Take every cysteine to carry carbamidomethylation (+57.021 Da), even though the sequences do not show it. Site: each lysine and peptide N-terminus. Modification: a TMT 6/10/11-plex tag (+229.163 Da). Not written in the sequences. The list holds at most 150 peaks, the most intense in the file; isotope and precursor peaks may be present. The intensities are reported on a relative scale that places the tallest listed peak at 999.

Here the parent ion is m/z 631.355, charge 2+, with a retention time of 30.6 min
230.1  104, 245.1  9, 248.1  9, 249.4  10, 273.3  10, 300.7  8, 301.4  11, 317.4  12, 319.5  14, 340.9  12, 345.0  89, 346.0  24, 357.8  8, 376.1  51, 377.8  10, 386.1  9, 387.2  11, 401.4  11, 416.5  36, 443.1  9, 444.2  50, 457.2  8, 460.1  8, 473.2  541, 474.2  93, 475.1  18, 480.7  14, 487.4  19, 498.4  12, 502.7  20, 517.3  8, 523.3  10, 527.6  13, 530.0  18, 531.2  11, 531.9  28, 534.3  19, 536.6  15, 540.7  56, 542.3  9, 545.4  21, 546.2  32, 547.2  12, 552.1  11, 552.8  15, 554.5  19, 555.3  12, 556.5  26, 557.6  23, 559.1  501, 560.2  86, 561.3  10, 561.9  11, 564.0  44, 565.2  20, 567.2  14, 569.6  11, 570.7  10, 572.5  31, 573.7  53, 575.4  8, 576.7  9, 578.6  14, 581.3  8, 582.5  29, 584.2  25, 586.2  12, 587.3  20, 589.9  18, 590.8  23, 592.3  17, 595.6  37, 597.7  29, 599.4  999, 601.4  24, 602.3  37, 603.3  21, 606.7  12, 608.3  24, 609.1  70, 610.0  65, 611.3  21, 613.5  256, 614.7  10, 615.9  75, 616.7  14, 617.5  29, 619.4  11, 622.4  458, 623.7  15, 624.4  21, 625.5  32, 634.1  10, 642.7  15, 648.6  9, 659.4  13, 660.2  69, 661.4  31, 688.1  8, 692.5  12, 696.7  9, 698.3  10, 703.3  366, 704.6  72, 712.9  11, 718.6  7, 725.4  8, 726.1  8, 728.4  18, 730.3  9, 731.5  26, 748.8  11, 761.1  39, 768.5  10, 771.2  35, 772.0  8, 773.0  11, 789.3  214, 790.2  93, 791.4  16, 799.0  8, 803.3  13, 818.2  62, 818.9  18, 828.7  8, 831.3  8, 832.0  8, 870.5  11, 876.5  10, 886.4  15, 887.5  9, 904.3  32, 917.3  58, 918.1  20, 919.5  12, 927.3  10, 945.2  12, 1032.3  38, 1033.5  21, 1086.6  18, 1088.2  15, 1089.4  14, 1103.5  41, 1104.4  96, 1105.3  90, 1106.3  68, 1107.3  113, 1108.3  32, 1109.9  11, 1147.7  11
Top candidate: DVDTEPK, probability 98%
Mods: only the fixed ones
Elemental formula: C49[13C]8H94N10[15N]2O19
Intensity explained: 41%
Backbone bonds with an ion: 6 of 6
Observed mass: 1260.695 Da
Fragment annotation: y1 (376.1); y2 (473.2); y3 (602.3); y4 (703.3); y6 (917.3); b1 (345.0); b2 (444.2); b3 (559.1); b4 (660.2); b5 (789.3); y3-H2O (584.2); b5-H2O (771.2); precursor-H2O++ (622.4); y2 M+1 (474.2); b3 M+1 (560.2); b4 M+1 (661.4); b5-H2O M+1 (772.0); b5 M+1 (790.2); y6 M+1 (918.1)

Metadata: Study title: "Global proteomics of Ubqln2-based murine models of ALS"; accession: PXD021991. Species in the dataset: Homo sapiens and Mus musculus. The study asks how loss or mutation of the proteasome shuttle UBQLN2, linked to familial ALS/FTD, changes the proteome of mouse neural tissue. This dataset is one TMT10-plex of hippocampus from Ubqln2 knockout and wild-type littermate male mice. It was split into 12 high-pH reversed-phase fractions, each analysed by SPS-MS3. The sample: material: hippocampus; tmt channels: Ubqln2 knockout and wild type littermates mixed; method: TMT10-plex SPS-MS3, Orbitrap Fusion; fraction: 6. Proteolysis was carried out with trypsin. Frag. method: CID. Low-resolution MS/MS; allow 0.5 m/z on fragment masses.